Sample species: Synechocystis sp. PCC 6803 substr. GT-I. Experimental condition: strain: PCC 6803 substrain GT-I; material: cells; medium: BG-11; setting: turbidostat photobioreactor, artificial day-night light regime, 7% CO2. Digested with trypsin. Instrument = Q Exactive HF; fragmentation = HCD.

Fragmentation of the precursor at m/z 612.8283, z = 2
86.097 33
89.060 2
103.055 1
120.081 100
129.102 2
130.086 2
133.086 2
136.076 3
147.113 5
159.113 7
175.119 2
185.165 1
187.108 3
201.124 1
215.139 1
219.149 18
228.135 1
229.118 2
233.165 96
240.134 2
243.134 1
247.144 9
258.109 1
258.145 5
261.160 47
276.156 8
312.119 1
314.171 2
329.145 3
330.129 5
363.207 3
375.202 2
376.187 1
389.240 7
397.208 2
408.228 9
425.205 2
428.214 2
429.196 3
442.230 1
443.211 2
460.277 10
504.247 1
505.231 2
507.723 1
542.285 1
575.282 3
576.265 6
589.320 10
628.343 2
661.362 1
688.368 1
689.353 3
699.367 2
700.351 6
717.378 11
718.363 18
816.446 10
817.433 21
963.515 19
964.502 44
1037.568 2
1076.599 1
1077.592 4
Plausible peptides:
1. FLFVQ[+0.9840]EAIEK: 90%
Mods: deamidation on Q5
Chemical formula: C59H89N11O17
Calculated monoisotopic mass: 1223.6438 Da
Precursor error: -1.4 ppm
Matched intensity: 82%
Neutral mass: 1223.642 Da
What each peak is:
86.097 33 imm. L/I
89.060 2 none
103.055 1 none
120.081 100 imm. F
129.102 2 y1-H2O
130.086 2 y1-NH3
133.086 2 none
136.076 3 none
147.113 5 y1
159.113 7 none
175.119 2 none
185.165 1 none
187.108 3 none
201.124 1 internal VQ[+0.9840]-CO
215.139 1 internal IE-CO
219.149 18 internal FV-CO
228.135 1 none
229.118 2 internal VQ[+0.9840]
233.165 96 a2
240.134 2 none
243.134 1 internal IE
247.144 9 internal FV
258.109 1 none
258.145 5 y2-H2O
261.160 47 b2
276.156 8 y2
312.119 1 internal Q[+0.9840]EA-H2O
314.171 2 internal EAI
329.145 3 none
330.129 5 internal Q[+0.9840]EA
363.207 3 none
375.202 2 none
376.187 1 internal FVQ[+0.9840]
389.240 7 y3
397.208 2 none
408.228 9 b3
425.205 2 none
428.214 2 none
429.196 3 internal VQ[+0.9840]EA
442.230 1 none
443.211 2 internal Q[+0.9840]EAI
460.277 10 y4
504.247 1 none
505.231 2 internal FVQ[+0.9840]E
507.723 1 none
542.285 1 none
575.282 3 none
576.265 6 none
589.320 10 y5
628.343 2 none
661.362 1 none
688.368 1 none
689.353 3 none
699.367 2 none
700.351 6 y6-H2O
717.378 11 none
718.363 18 y6
816.446 10 none
817.433 21 y7
963.515 19 none
964.502 44 y8
1037.568 2 none
1076.599 1 none
1077.592 4 y9